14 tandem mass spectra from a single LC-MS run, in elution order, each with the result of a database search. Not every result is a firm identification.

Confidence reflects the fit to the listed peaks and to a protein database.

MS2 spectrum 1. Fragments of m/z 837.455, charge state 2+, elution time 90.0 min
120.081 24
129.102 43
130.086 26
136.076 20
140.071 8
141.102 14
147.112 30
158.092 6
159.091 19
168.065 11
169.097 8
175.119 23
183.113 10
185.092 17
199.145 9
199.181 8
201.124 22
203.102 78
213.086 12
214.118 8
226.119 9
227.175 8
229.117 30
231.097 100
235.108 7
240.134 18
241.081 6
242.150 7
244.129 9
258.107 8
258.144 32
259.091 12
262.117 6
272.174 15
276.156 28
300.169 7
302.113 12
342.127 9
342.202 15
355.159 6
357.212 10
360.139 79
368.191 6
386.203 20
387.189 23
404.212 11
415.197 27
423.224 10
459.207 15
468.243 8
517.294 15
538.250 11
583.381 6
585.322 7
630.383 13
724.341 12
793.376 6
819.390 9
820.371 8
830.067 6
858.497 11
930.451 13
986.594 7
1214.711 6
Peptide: TEEVVEKDLLIQEK isolated at M+1
Posterior probability: 0.99
Runners-up: none close
Theoretical neutral mass: 1671.8931 Da; Matched intensity: 66%
Peak labels: 147.112 y1+ | 276.156 y2+ | 404.212 y3+ | 517.294 y4+ | 630.383 y5+ | 858.497 y7+ | 986.594 y8+ | 1214.711 y10+ | 231.097 b2+ | 360.139 b3+ | 459.207 b4+ | 930.451 b8+ | 129.102 y1-H2O+ | 130.086 y1-NH3+ | 258.144 y2-H2O+ | 386.203 y3-H2O+ | 387.189 y3-NH3+ | 213.086 b2-H2O+ | 342.127 b3-H2O+ | 203.102 a2+ | 199.145 internal VV | 199.181 internal LL-CO | 201.124 internal EV-CO | 227.175 internal LL | 229.117 internal EV | 241.081 internal EE-H2O | 242.150 internal IQ | 244.129 internal KD | 258.107 internal QE | 259.091 internal EE | 342.202 internal DLL | 357.212 internal VEK

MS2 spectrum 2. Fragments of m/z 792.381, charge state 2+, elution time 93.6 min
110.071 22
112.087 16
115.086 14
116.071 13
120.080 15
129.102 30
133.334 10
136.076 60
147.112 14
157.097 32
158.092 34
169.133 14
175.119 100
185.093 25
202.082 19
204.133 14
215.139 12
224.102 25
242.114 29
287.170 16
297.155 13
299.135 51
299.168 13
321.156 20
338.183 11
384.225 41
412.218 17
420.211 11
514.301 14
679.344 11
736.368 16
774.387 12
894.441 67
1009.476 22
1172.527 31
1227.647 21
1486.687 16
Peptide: PSGGLYDTGGGGGGLYR
Posterior probability: 0.99
Runners-up: none close
Theoretical neutral mass: 1582.7376 Da; Matched intensity: 71%
Peak labels: 175.119 y1+ | 338.183 y2+ | 679.344 y7+ | 736.368 y8+ | 894.441 y10+ | 1009.476 y11+ | 1172.527 y12+ | 1486.687 y16+ | 185.093 b2+ | 242.114 b3+ | 299.135 b4+ | 412.218 b5+ | 158.092 y1-NH3+ | 321.156 y2-NH3+ | 224.102 b3-H2O+ | 157.097 a2+ | 384.225 a5+ | 202.082 internal SGG | 112.087 imm R-NH3 | 136.076 imm Y

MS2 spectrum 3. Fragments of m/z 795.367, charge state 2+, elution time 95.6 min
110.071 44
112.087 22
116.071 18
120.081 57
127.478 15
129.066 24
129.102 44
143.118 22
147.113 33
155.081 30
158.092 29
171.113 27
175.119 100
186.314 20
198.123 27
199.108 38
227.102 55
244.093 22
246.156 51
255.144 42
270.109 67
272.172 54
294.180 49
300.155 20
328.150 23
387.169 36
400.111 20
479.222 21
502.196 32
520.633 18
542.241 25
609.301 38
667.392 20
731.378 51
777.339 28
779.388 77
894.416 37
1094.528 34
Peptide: PGDPETVDMTFQPR
Posterior probability: 0.99
Runners-up: none close
Theoretical neutral mass: 1588.7192 Da; Matched intensity: 42%
Peak labels: 175.119 y1+ | 272.172 y2+ | 779.388 y6+ | 894.416 y7+ | 1094.528 y9+ | 155.081 b2+ | 270.109 b3+ | 158.092 y1-NH3+ | 255.144 y2-NH3+ | 328.150 internal PET | 112.087 imm R-NH3 | 120.081 imm F

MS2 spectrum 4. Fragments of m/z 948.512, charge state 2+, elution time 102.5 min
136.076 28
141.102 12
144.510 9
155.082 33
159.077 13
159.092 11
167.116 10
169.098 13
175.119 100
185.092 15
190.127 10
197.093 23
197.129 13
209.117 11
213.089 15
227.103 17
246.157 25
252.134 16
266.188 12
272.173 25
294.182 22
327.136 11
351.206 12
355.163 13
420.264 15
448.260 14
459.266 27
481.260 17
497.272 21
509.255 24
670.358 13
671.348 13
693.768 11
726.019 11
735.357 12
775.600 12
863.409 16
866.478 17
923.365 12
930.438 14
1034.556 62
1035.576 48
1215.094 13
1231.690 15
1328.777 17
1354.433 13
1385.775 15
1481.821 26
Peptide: SASPAPGPPVPAPVPTPEAR isolated at M+1
Posterior probability: 0.90
Runners-up: none close
Theoretical neutral mass: 1893.9949 Da; Matched intensity: 28%
Peak labels: 175.119 y1+ | 246.157 y2+ | 670.358 y6+ | 866.478 y8+ | 1481.821 y15+ | 159.077 b2+ | 252.134 internal PGP | 294.182 internal PPV | 351.206 internal GPPV | 448.260 internal PGPPV

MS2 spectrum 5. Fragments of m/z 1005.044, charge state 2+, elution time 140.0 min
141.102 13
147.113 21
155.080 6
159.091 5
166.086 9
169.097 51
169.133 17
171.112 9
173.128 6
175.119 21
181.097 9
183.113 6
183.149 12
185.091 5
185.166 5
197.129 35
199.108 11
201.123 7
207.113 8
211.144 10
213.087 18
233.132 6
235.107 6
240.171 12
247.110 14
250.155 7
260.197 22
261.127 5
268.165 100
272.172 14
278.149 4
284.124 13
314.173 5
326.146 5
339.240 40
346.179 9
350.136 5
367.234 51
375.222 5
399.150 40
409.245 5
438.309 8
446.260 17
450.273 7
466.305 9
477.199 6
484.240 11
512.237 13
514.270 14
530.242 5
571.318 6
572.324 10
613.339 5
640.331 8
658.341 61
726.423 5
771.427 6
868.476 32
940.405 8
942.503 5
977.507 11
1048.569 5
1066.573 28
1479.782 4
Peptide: VPAVVM(+15.99)LTDPTPLPDADLK isolated at M+1
Posterior probability: 0.99
Runners-up: none close
Theoretical neutral mass: 2007.0598 Da; Matched intensity: 81%
Peak labels: 147.113 y1+ | 260.197 y2+ | 375.222 y3+ | 446.260 y4+ | 658.341 y6+ | 771.427 y7+ | 868.476 y8+ | 1066.573 y10+ | 197.129 b2+ | 268.165 b3+ | 367.234 b4+ | 466.305 b5+ | 613.339 b6+ | 726.423 b7+ | 942.503 b9+ | 640.331 y6-H2O+ | 1048.569 y10-H2O+ | 250.155 b3-H2O+ | 169.133 a2+ | 240.171 a3+ | 339.240 a4+ | 438.309 a5+ | 141.102 internal PA-CO | 169.097 internal PA | 171.112 internal AV | 181.097 internal PT-H2O | 183.149 internal PL-CO | 185.091 internal DP-CO | 199.108 internal PT | 211.144 internal PL | 213.087 internal DP | 233.132 internal M(+15.99)L-CO | 247.110 internal VM(+15.99) | 261.127 internal M(+15.99)L | 284.124 internal PDA | 346.179 internal VVM(+15.99) | 399.150 internal PDAD | 409.245 internal PTPL | 477.199 internal M(+15.99)LTD | 512.237 internal PDADL | 514.270 internal PAVVM(+15.99)

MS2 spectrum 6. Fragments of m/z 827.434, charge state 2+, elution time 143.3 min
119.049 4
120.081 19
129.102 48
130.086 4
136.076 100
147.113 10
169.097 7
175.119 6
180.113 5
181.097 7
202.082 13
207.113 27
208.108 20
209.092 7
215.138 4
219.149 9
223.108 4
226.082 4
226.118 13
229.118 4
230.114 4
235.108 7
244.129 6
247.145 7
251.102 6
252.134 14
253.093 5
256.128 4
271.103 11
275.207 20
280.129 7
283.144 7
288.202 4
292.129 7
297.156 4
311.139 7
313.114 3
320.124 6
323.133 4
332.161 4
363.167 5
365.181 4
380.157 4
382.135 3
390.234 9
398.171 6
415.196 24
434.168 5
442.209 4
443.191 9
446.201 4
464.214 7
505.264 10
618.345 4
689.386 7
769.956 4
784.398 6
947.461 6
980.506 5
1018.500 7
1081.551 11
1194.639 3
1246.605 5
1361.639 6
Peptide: QPAYLTGAYAIDDKK
Posterior probability: 0.99
Runners-up: none close
Theoretical neutral mass: 1652.8410 Da; Matched intensity: 66%
Peak labels: 147.113 y1+ | 275.207 y2+ | 390.234 y3+ | 505.264 y4+ | 618.345 y5+ | 689.386 y6+ | 980.506 y9+ | 1081.551 y10+ | 1194.639 y11+ | 226.118 b2+ | 297.156 b3+ | 129.102 y1-H2O+ | 130.086 y1-NH3+ | 208.108 b2-H2O+ | 209.092 b2-NH3+ | 280.129 b3-NH3+ | 442.209 b4-H2O+ | 443.191 b4-NH3+ | 784.398 b8-H2O+ | 947.461 b9-H2O+ | 1018.500 b10-H2O+ | 1246.605 b12-H2O+ | 1361.639 b13-H2O+ | 169.097 internal PA | 207.113 internal AY-CO | 215.138 internal LT | 229.118 internal ID | 230.114 internal TGA | 235.108 internal AY | 244.129 internal DK | 292.129 internal GAY | 332.161 internal PAY | 363.167 internal GAYA | 136.076 imm Y

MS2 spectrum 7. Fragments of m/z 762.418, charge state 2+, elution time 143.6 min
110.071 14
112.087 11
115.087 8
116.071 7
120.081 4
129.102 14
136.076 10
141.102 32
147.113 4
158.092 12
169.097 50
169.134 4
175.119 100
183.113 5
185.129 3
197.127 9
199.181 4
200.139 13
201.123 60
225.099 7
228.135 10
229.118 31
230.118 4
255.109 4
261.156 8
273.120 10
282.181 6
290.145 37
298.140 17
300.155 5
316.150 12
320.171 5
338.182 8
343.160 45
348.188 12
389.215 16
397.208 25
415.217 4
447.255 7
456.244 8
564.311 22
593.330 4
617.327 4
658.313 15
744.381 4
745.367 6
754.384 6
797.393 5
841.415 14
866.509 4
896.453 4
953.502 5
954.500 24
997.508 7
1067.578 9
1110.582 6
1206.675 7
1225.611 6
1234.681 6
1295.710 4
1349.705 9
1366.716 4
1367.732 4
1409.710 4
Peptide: DINLILSHIDVDR isolated at M+1
Posterior probability: 0.99
Runners-up: none close
Theoretical neutral mass: 1521.8151 Da; Matched intensity: 54%
Peak labels: 175.119 y1+ | 290.145 y2+ | 389.215 y3+ | 617.327 y5+ | 754.384 y6+ | 841.415 y7+ | 954.500 y8+ | 1067.578 y9+ | 229.118 b2+ | 343.160 b3+ | 456.244 b4+ | 158.092 y1-NH3+ | 273.120 y2-NH3+ | 201.123 a2+ | 200.139 internal IN-CO | 225.099 internal SH | 228.135 internal IN | 320.171 internal LSH-H2O | 338.182 internal LSH | 110.071 imm H | 112.087 imm R-NH3

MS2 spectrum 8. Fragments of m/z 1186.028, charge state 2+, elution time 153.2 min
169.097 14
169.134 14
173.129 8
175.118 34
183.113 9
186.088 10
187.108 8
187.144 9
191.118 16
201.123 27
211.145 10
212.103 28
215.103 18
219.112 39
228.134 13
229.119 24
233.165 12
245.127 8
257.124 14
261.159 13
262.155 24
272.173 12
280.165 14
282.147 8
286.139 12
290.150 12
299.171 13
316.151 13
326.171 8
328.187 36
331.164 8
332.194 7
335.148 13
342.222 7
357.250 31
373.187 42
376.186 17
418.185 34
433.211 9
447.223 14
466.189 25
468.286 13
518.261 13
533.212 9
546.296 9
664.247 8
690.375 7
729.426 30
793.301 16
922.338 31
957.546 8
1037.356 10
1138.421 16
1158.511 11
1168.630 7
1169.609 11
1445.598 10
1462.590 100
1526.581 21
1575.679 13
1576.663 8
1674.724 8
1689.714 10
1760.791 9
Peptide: VDIFAANLPNLTDEEM(+15.99)DMC(+57.02)R isolated at M+1
Posterior probability: 0.75
Runners-up: VDIFAAN(+0.98)LPNLTDEEM(+15.99)DMC(+57.02)R, probability 0.10; none of these, probability 0.15
Either deamidation, or the instrument picked a heavier isotope.
Peak labels for the leading candidate: 175.118 y1+ | 335.148 y2+ | 466.189 y3+ | 1526.581 y12+ | 215.103 b2+ | 328.187 b3+ | 546.296 b5+ | 1168.630 b11+ | 922.338 y7-CH4SO+ | 1462.590 y12-CH4SO+ | 1575.679 y13-CH4SO+ | 1689.714 y14-CH4SO+ | 187.108 a2+

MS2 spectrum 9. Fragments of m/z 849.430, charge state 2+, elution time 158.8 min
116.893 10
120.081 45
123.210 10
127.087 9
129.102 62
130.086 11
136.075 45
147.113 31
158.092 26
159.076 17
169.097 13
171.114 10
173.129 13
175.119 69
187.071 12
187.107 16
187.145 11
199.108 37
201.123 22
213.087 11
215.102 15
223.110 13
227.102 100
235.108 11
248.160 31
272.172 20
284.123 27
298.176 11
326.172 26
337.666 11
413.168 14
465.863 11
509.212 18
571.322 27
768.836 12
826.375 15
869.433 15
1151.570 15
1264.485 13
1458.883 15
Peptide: ADPEVFGLHANADITK
Posterior probability: 0.85
Runners-up: none of these, probability 0.15
Theoretical neutral mass: 1696.8420 Da; Matched intensity: 34%
Peak labels: 147.113 y1+ | 248.160 y2+ | 869.433 y8+ | 187.071 b2+ | 284.123 b3+ | 413.168 b4+ | 1151.570 b11+ | 129.102 y1-H2O+ | 130.086 y1-NH3+ | 159.076 a2+ | 326.172 internal PEV | 120.081 imm F

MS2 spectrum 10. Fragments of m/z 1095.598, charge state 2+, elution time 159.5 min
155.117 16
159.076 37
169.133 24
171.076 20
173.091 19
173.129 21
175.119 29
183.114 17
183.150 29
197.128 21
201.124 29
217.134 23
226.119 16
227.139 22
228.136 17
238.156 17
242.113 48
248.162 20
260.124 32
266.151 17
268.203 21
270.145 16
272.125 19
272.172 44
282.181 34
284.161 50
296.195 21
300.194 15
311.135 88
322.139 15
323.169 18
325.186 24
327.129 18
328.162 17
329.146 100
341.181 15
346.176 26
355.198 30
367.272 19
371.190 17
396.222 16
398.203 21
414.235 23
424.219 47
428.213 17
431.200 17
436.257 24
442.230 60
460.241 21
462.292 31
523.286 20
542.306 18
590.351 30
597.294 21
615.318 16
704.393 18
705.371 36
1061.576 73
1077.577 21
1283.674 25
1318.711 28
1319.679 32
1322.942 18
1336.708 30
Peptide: none found

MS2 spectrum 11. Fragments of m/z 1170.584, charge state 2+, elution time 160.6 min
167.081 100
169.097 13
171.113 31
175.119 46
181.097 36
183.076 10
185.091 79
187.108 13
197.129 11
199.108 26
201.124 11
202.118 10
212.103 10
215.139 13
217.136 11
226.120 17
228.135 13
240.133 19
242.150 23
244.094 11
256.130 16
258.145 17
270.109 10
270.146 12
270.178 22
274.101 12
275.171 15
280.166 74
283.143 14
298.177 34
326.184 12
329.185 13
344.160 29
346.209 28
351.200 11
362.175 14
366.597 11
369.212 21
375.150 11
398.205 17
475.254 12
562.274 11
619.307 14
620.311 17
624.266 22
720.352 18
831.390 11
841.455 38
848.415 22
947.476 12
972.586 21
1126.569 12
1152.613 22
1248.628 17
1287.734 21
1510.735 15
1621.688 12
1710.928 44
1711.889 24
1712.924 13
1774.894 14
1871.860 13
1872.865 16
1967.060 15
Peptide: AVPSLPTYFDMGLVQTGSEAGAK isolated at M+1
Posterior probability: 0.95
Runners-up: none close
Theoretical neutral mass: 2338.1515 Da; Matched intensity: 22%
Peak labels: 275.171 y3+ | 346.209 y4+ | 475.254 y5+ | 562.274 y6+ | 619.307 y7+ | 720.352 y8+ | 848.415 y9+ | 947.476 y10+ | 1248.628 y13+ | 1510.735 y15+ | 1871.860 y18+ | 171.113 b2+ | 201.124 y2-NH3+ | 258.145 y3-NH3+ | 329.185 y4-NH3+ | 831.390 y9-NH3+ | 620.311 y7+ M+1 | 1872.865 y18+ M+1

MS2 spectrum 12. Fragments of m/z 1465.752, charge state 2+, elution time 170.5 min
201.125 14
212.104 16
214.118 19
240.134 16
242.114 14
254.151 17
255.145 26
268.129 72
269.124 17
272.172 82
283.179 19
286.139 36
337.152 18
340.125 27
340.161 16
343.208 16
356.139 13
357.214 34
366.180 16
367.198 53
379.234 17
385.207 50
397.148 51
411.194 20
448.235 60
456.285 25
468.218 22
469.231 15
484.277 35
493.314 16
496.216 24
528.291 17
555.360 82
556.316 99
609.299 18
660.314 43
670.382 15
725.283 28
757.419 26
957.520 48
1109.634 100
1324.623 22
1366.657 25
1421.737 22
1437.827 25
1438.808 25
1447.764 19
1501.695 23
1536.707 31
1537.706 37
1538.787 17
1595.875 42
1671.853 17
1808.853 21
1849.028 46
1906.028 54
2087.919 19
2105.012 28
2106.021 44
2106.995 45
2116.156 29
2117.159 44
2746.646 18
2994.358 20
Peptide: QGGGGGVDDAPLGPGVGTGGTIPAAISDVLAPR isolated at M+1
Posterior probability: 0.80
Runners-up: Q(+0.98)GGGGGVDDAPLGPGVGTGGTIPAAISDVLAPR, probability 0.10
Either deamidation, or the instrument picked a heavier isotope.
Peak labels for the leading candidate: 272.172 y2+ | 343.208 y3+ | 456.285 y4+ | 555.360 y5+ | 670.382 y6+ | 757.419 y7+ | 1109.634 y11+ | 1437.827 y15+ | 1595.875 y17+ | 1849.028 y20+ | 1906.028 y21+ | 2116.156 y23+ | 255.145 y2-NH3+ | 340.125 b5-NH3+ | 397.148 b6-NH3+ | 496.216 b7-NH3+ | 725.283 b9-H2O+ | 212.104 internal GPG | 214.118 internal GGV | 240.134 internal PAA | 254.151 internal PGV | 2117.159 y23+ M+1

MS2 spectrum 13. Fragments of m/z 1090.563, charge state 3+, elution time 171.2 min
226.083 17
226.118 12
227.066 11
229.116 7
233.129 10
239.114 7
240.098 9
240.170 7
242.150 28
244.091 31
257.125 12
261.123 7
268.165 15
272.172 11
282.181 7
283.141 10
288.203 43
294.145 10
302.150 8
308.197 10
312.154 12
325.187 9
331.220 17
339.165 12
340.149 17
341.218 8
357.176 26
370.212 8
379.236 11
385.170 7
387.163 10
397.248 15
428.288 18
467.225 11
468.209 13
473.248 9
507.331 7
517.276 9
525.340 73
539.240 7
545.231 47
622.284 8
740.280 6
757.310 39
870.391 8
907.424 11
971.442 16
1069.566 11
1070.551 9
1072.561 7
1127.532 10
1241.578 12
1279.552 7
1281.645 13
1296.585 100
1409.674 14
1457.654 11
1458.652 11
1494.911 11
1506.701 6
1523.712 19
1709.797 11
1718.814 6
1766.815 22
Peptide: QDLQATLQQFITDNGVTLPDGTRDDPPLAK isolated at M+2
Posterior probability: 0.45
Runners-up: QDLQATLQQFITDN(+0.98)GVTLPDGTRDDPPLAK isolated at M+1, probability 0.15; none of these, probability 0.40
Either deamidation, or the instrument picked a heavier isotope.
Peak labels for the leading candidate: 428.288 y4+ | 525.340 y5+ | 1069.566 y10+ | 1281.645 y12+ | 244.091 b2+ | 357.176 b3+ | 226.083 b2-H2O+ | 227.066 b2-NH3+ | 339.165 b3-H2O+ | 340.149 b3-NH3+ | 467.225 b4-H2O+ | 468.209 b4-NH3+ | 539.240 b5-NH3+ | 282.181 internal PLA | 308.197 internal PPL | 370.212 internal LQQ | 379.236 internal PPLA | 387.163 internal RDD | 517.276 internal LQQF

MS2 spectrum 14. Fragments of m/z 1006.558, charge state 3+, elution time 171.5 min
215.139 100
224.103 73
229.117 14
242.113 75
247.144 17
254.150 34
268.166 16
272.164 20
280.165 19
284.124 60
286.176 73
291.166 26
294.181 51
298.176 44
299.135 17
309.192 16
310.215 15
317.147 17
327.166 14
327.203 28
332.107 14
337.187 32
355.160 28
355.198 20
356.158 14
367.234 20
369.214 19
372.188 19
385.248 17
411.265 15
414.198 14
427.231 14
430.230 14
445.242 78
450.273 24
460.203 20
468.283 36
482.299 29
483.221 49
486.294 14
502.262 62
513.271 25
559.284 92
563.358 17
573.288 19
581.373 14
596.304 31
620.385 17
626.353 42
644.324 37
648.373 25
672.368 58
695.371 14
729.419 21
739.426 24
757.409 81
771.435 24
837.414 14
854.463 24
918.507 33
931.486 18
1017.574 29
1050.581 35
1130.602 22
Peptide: KSEDIALPPVPGSLPADAQIVFVLGGPGSGK isolated at M+1
Posterior probability: 0.90
Runners-up: none close
Theoretical neutral mass: 3015.6281 Da; Matched intensity: 62%
Peak labels: 291.166 y3+ | 445.242 y5+ | 502.262 y6+ | 559.284 y7+ | 672.368 y8+ | 771.435 y9+ | 918.507 y10+ | 1017.574 y11+ | 460.203 b4+ | 573.288 b5+ | 644.324 b6+ | 757.409 b7+ | 854.463 b8+ | 1050.581 b10+ | 427.231 y5-H2O+ | 327.166 b3-H2O+ | 729.419 a7+ | 224.103 internal PGS-H2O | 242.113 internal PGS | 254.150 internal VPG | 280.165 internal SLP-H2O | 284.124 internal PAD | 294.181 internal PPV | 298.176 internal SLP | 299.135 internal GPGS | 327.203 internal VLGG | 332.107 internal SED | 355.160 internal PADA | 355.198 internal PGSL | 369.214 internal SLPA | 483.221 internal PADAQ | 596.304 internal PADAQI

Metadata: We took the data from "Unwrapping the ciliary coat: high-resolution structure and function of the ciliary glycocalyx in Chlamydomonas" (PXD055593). Taxon: Chlamydomonas reinhardtii. The proteins were cleaved with trypsin. Instrument: Q Exactive HF; fragmentation: HCD.